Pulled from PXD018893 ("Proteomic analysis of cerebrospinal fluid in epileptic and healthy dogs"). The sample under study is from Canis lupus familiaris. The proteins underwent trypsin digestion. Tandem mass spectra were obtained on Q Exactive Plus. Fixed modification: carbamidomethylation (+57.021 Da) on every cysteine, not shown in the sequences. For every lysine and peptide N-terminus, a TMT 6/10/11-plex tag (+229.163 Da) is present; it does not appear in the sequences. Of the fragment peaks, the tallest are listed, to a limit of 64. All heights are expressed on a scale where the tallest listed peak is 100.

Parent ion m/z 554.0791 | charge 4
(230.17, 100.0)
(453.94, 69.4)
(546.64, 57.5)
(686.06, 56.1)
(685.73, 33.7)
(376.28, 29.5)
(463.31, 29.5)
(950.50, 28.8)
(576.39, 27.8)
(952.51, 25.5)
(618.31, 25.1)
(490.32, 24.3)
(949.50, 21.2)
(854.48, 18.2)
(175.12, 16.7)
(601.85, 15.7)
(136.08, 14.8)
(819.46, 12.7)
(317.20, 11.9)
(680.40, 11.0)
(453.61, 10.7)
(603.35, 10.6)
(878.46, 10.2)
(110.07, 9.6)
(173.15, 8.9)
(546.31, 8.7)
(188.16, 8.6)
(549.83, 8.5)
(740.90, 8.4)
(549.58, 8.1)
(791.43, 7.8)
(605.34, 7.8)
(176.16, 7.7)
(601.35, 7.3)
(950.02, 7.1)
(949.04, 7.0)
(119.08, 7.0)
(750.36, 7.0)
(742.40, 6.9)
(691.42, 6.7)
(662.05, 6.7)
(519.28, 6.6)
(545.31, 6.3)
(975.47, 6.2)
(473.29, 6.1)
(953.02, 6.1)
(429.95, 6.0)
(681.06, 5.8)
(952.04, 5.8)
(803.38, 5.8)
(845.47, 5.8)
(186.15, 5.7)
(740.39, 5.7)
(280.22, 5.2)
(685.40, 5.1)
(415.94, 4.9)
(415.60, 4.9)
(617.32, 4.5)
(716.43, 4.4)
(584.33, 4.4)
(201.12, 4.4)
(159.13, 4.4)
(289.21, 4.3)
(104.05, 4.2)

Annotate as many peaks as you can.
136.08 is immonium Y; 230.17 is intact tag; 376.28 is y(1); 415.60 is b(5)^3; 415.94 is b(5)^3+i; 453.94 is b(6)^3; 463.31 is y(2); 546.64 is b(8)^3; 549.58 is prec-H2O^4; 549.83 is prec-NH3^4; 576.39 is y(3); 584.33 is b(9)^3; 601.35 is internal NKE; 691.42 is y(4); 819.46 is b(8)^2; 854.48 is y(5)

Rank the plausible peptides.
{"KGNKEDYDLSK": "confident"}

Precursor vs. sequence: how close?
From the calculated m/z, 554.0791, an error of -0.1 ppm follows.